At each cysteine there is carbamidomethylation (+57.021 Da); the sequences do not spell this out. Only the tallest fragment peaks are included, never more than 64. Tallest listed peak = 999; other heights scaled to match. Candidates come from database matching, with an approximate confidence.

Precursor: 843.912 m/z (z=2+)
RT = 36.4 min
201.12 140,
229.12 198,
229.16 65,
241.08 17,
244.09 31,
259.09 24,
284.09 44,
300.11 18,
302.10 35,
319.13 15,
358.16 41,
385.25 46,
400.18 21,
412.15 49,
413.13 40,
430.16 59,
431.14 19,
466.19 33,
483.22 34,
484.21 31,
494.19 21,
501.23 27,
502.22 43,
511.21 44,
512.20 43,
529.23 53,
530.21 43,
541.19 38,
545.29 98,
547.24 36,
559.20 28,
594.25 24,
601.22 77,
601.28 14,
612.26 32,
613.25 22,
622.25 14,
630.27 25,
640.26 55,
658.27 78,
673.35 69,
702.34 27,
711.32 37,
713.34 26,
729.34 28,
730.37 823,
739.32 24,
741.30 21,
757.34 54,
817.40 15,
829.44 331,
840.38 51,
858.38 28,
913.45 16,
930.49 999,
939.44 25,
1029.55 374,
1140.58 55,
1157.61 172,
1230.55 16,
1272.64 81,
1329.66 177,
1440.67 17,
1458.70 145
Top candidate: VEEGDQVTVGQCRPL
Estimated probability: 99%
Modified residues: only the fixed ones
Elemental formula: C69H115N21O26S
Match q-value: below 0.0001
Protein: Small ribosomal subunit protein uS17 N-terminal domain-containing protein (SMACR_02834, A0A8S8ZVD6)
Residues: 122-136
Observed mass: 1685.809 Da
Cleavage: one end was not made by the enzyme
Residues whose order the peaks leave open: V1-E2, P14-L15
Ions assigned: 201.12 = a2, 229.12 = b2, 229.16 = y2, 241.08 = EE-H2O internal, 244.09 = DQ internal, 259.09 = EE internal, 284.09 = EGD-H2O internal, 302.10 = EGD internal, 358.16 = b3, 385.25 = y3, 400.18 = GDQV internal, 430.16 = EGDQ internal, 431.14 = EEGD internal, 502.22 = a5, 512.20 = b5-H2O, 530.21 = b5, 545.29 = y4, 630.27 = a6, 640.26 = b6-H2O, 658.27 = b6, 673.35 = y5, 713.34 = y6-NH3, 729.34 = a7, 730.37 = y6, 739.32 = b7-H2O, 757.34 = b7, 829.44 = y7, 840.38 = b8-H2O, 858.38 = b8, 913.45 = y8-NH3, 930.49 = y8, 939.44 = b9-H2O, 1029.55 = y9, 1140.58 = y10-NH3, 1157.61 = y10, 1272.64 = y11, 1329.66 = y12, 1458.70 = y13

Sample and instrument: This one is from Sordaria macrospora. Recorded for this sample: strain: R19027 (wild type); genotype: wild type; genome: PRJNA391581; material: mycelium; time: 7 days; medium: BMM liquid medium; method: trypsin digestion, pH 8. Peptides were generated by digestion with trypsin.